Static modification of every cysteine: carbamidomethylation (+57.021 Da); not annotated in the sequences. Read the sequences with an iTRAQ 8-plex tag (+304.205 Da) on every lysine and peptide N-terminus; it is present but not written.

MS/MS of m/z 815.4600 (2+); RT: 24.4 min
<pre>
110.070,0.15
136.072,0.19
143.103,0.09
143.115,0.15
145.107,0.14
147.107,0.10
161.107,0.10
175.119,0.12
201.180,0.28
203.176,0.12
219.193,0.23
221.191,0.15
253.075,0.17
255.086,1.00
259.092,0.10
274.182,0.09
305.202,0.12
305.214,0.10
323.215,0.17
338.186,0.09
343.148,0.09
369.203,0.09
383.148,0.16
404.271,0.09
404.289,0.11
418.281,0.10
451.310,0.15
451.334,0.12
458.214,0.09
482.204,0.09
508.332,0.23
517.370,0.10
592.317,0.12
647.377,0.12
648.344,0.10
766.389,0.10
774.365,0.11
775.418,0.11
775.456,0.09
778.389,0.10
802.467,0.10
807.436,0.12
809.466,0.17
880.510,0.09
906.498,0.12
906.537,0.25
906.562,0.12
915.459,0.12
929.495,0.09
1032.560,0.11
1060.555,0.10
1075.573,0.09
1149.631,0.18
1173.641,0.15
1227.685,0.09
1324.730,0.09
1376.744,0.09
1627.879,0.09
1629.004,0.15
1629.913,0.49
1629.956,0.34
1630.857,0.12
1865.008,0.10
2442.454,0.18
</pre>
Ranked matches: {"VLVVHADVFGNR": "high"}
Molecular formula: C67[13C]7H120N21[15N]O19
Precursor mass error: -15.4 ppm
Share of listed intensity explained: 13%
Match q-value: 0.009
Observed mass: 1628.905 Da
Order taken from the database: A6-D7, V8-N11
Fragment matches:
imm H: 110.070
y1: 175.119
whole tag: 305.214
b1: 404.289
b2: 517.370
y5: 592.317
y7: 778.389
y8: 915.459
parent: 1629.956

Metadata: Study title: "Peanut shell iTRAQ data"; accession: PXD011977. organism=Arachis hypogaea. Protein digestion was performed with trypsin. The experiment used TripleTOF 5600 as its mass spectrometer.